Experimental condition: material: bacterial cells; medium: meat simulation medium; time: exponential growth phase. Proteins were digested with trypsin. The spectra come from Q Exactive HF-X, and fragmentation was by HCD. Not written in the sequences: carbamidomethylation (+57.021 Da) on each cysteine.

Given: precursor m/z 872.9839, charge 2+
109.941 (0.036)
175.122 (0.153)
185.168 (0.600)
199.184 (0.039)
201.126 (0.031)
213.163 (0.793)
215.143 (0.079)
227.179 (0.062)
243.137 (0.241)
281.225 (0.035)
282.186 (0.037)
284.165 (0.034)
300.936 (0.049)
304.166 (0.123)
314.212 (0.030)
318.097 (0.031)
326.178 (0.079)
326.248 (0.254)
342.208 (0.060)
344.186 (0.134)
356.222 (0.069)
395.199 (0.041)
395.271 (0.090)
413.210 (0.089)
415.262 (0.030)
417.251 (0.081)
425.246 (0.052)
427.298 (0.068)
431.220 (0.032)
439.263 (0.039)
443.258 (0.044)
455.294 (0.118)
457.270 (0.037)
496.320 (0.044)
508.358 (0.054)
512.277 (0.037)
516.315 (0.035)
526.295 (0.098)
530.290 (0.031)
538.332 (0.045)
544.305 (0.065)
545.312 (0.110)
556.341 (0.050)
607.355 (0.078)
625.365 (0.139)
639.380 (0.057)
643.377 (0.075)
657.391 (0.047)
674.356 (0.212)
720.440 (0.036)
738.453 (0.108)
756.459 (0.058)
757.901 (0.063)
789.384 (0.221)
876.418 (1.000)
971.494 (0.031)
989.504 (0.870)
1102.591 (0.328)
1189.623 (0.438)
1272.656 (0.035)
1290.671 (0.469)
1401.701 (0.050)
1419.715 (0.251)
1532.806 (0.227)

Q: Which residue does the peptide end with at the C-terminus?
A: Arginine, i.e. R.

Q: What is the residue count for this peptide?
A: It has 15 residues.

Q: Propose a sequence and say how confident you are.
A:
1. VILETSLLSDEQIER (confidence 99%)

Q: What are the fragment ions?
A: y1 175.122; a2 185.168; int(IL-CO) 199.184; int(SL) 201.126; b2 213.163; int(LE-CO) 215.143; int(IL) 227.179; int(LE) 243.137; y2 304.166; int(SLL) 314.212; int(LET-H2O) 326.178; b3 326.248; int(LET) 344.186; int(ILE) 356.222; int(TSLL) 415.262; y3 417.251; a4 427.298; int(LETS) 431.220; b4 455.294; int(ILET) 457.270; b5-H2O 538.332; y4 545.312; b5 556.341; b6-H2O 625.365; b6 643.377; y5 674.356; b7-H2O 738.453; b7 756.459; y13-H2O++ 757.901; y6 789.384; y7 876.418; y8-H2O 971.494; y8 989.504; y9 1102.591; y10 1189.623; y11-H2O 1272.656; y11 1290.671; y12-H2O 1401.701; y12 1419.715; y13 1532.806

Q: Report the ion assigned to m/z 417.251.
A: The m/z 417.251 peak is y3, meaning the last 3 residues (IER), charge 1+.